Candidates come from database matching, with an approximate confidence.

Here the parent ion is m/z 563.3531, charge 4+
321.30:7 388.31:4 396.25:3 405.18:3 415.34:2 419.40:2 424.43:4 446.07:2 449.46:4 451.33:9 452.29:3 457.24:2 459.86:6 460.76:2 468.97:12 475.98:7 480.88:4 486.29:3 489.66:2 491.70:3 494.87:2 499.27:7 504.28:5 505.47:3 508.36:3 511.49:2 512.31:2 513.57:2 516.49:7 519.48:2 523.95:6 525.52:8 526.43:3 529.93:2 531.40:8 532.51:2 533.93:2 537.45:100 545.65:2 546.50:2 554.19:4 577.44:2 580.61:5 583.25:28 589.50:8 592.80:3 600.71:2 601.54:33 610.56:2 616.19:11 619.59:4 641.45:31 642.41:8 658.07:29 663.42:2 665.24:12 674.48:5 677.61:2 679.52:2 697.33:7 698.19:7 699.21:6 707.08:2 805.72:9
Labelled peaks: 641.45 = y6; 537.45 = y7++; 601.54 = y8++; 658.07 = y9++; 583.25 = y10+++; 616.19 = y11+++; 665.24 = y12+++; 405.18 = b4; 504.28 = b5; 468.97 = b6++; 589.50 = b8++; 805.72 = b9++; 642.41 = y6 isotope
ID: ASVFVK(+304.21)LQK(+304.21)PNAAIR
How sure: 99%
Modifications: a TMTpro tag on K6 and a TMTpro tag on K9
Chemical formula: C91[13C]14H178N24[15N]4O25
Calculated mass: 2249.3869 Da
Error: -1.6 ppm
Intensity explained: 60%
Bonds covered: 7 of 14
Precursor neutral mass: 2249.383 Da
Stretches of unproven order: A1-V3, P10-R15

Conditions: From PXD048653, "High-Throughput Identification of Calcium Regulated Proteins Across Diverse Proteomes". Source species: Homo sapiens. Conditions of this sample: strain: HEK293T; material: cell lysate, soluble fraction after heating; treatment: thermal gradient 42-62 °C (PISA); fraction: 3. The digesting enzyme was trypsin. Spectra were acquired by CID fragmentation; the instrument was Orbitrap Eclipse. Fragment masses are of low resolution, good to about 0.5 m/z.